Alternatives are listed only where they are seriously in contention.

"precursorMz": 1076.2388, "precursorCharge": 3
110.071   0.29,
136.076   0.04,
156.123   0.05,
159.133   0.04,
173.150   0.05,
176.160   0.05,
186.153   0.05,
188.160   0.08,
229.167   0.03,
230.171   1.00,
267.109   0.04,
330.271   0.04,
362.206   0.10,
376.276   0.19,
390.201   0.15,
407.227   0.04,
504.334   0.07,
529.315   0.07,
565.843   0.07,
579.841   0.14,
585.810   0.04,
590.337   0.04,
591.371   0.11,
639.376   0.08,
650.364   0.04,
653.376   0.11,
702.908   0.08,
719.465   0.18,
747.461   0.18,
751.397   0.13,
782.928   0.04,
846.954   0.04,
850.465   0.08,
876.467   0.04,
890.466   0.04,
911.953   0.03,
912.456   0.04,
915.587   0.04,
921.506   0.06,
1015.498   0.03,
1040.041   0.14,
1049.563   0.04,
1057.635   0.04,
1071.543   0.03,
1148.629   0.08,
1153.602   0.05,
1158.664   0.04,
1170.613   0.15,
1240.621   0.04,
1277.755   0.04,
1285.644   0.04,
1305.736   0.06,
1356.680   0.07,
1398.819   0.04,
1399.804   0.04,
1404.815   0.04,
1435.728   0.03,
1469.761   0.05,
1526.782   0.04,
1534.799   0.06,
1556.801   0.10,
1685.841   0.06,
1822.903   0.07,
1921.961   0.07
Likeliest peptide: (+229.16)-C(+57.02)K(+229.16)PVNTFVHESLADVQAVC(+57.02)SQK(+229.16) and a sodium ion in place of a proton (+21.982 Da), position not fixed by the fragments
Confidence: 90%
Not ruled out: none found
Protein match: Ribonuclease pancreatic (RNASE1, P61823)
Position in protein: 66-87
Species: Bos taurus
Labelled peaks: 376.276 y1, 504.334 y2, 591.371 y3, 751.397 y4, 850.465 y5, 921.506 y6, 1049.563 y7, 1148.629 y8, 1534.799 y12, 1685.841 y13, 1822.903 y14, 911.953 y14^2, 1921.961 y15, 1240.621 y20^2, 390.201 b1, 747.461 b2, 1057.635 b5, 529.315 b5^2, 1158.664 b6, 579.841 b6^2, 1305.736 b7, 653.376 b7^2, 1404.815 b8, 702.908 b8^2, 846.954 b10^2, 890.466 b11^2, 1040.041 b14^2, 1153.602 b16^2, 362.206 a1, 719.465 a2, 110.071 immonium H, 230.171 intact tag, 912.456 y14^2+i

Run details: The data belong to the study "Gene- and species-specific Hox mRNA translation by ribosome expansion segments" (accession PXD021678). The sample derives from Mus musculus. Conditions of this sample: strain: C3H/10T1/2; material: cell lysate; extract: 4xS1m aptamer RNA pulldown, RNase A eluate. The enzyme used for digestion was trypsin. Fragment spectra were generated by HCD and measured on LTQ Orbitrap Elite.